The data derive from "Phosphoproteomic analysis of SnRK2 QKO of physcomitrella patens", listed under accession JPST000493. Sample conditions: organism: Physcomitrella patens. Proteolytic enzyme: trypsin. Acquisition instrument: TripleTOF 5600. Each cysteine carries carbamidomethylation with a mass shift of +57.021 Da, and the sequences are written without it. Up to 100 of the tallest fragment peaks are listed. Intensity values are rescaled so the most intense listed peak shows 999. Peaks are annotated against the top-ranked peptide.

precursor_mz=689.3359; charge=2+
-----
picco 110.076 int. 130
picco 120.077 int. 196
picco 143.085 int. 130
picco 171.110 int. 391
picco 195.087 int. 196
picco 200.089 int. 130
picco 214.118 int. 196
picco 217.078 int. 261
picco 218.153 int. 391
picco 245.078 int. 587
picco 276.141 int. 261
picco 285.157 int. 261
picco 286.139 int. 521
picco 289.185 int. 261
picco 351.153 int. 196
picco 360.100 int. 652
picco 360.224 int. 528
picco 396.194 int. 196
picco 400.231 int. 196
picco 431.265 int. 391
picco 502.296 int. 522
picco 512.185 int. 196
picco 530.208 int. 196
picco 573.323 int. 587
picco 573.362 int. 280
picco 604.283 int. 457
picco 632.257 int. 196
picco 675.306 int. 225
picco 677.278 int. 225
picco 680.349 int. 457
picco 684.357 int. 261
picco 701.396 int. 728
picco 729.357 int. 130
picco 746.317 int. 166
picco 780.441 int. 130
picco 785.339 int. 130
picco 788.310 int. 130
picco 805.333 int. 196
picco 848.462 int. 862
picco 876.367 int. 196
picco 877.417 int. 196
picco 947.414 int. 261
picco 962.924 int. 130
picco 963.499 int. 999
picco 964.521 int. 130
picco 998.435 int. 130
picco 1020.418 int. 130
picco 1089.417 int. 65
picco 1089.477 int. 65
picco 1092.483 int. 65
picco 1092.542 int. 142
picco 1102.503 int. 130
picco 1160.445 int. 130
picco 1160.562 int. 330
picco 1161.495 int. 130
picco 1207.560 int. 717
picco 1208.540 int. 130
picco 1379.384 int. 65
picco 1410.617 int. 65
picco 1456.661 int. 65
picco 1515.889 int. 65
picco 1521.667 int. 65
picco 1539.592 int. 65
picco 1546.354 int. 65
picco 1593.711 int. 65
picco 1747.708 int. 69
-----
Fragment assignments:
| m/z | ion |
|---|---|
| 171.110 | b2 |
| 214.118 | internal AAA |
| 218.153 | y2 |
| 245.078 | internal DE |
| 285.157 | internal AAAA |
| 286.139 | b3 |
| 289.185 | y3 |
| 360.224 | y4 |
| 431.265 | y5 |
| 502.296 | y6 |
| 530.208 | b5 |
| 604.283 | y12++ |
| 677.278 | b6 |
| 684.357 | y8-NH3 |
| 701.396 | y8 |
| 788.310 | b7-NH3 |
| 805.333 | b7 |
| 848.462 | y9 |
| 876.367 | b8 |
| 947.414 | b9 |
| 963.499 | y10 |
| 1089.477 | b11 |
| 1092.542 | y11 |
| 1207.560 | y12 |
Best hit: GLDEDFQAAAAAAK, probability 0.99
Elemental formula: C59H92N16O22
Backbone bonds with an ion: 11 of 13
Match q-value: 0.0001
Precursor neutral mass: 1376.657 Da